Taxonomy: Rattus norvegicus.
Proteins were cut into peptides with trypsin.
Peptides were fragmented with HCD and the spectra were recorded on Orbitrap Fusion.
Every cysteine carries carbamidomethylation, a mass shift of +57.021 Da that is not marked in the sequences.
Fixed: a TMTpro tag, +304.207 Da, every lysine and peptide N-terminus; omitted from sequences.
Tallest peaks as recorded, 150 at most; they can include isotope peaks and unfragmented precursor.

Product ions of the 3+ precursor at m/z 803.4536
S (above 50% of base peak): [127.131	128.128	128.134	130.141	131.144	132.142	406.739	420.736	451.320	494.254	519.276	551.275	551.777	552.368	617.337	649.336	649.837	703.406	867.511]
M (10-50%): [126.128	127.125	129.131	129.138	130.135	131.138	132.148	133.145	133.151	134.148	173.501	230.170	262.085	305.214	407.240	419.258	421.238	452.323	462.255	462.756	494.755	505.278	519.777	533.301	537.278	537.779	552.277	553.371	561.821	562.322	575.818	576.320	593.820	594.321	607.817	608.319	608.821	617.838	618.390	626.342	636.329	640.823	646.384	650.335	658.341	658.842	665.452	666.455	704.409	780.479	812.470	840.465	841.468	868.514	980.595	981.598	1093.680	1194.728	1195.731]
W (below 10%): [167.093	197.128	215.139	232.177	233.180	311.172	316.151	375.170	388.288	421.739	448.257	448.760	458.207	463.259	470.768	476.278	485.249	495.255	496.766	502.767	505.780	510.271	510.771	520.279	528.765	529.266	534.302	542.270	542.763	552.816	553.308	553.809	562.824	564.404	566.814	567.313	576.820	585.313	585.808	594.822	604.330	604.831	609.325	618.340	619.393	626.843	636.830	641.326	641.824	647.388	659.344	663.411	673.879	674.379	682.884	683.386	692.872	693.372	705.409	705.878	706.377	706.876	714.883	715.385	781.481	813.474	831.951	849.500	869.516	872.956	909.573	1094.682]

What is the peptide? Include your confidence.
  NGGLGHM[Oxidation]NITLLSDLTK (secure, 99%)

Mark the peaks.
451.32 [y1], 552.37 [y2], 665.45 [y3], 780.48 [y4], 867.51 [y5], 980.60 [y6], 1093.68 [y7], 1194.73 [y8], 419.26 [b1], 476.28 [b2], 533.30 [b3], 646.38 [b4], 703.41 [b5], 840.47 [b6], 420.74 [b6(2+)], 494.25 [b7(2+)], 551.28 [b8(2+)], 607.82 [b9(2+)], 658.34 [b10(2+)], 714.88 [b11(2+)], 849.50 [y5-H2O], 485.25 [b7-H2O(2+)], 542.27 [b8-H2O(2+)], 542.76 [b8-NH3(2+)], 649.34 [b10-H2O(2+)], 705.88 [b11-H2O(2+)], 706.38 [b11-NH3(2+)], 618.39 [a4], 812.47 [a6], 197.13 [internal-IT-H2O], 215.14 [internal-IT], 262.09 [internal-M[Oxidation]N], 316.15 [internal-LSD], 375.17 [internal-M[Oxidation]NI], 305.21 [tag ion], 126.13 [reporter], 127.13 [reporter], 127.13 [reporter], 128.13 [reporter], 128.13 [reporter], 129.13 [reporter], 129.14 [reporter], 130.14 [reporter], 130.14 [reporter], 131.14 [reporter], 131.14 [reporter], 132.14 [reporter], 132.15 [reporter], 133.15 [reporter], 133.15 [reporter], 134.15 [reporter], 421.24 [b6(2+) isotope], 421.74 [b6(2+) 2nd isotope], 452.32 [y1 isotope], 494.76 [b7(2+) isotope], 495.26 [b7(2+) 2nd isotope], 534.30 [b3 isotope], 551.78 [b8(2+) isotope], 552.28 [b8(2+) 2nd isotope], 553.37 [y2 isotope], 608.32 [b9(2+) isotope], 608.82 [b9(2+) 2nd isotope], 609.33 [b9(2+) 3rd isotope], 619.39 [a4 isotope], 647.39 [b4 isotope], 649.84 [b10-H2O(2+) isotope], 650.34 [b10-H2O(2+) 2nd isotope], 658.84 [b10(2+) isotope], 659.34 [b10(2+) 2nd isotope], 666.46 [y3 isotope], 704.41 [b5 isotope], 705.41 [b5 2nd isotope], 706.88 [b11-NH3(2+) isotope], 781.48 [y4 isotope], 813.47 [a6 isotope], 841.47 [b6 isotope], 868.51 [y5 isotope], 869.52 [y5 2nd isotope], 981.60 [y6 isotope], 1094.68 [y7 isotope], 1195.73 [y8 isotope]

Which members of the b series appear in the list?
b1, b2, b3, b4, b5, b6, b7, b8, b9, b10 and b11.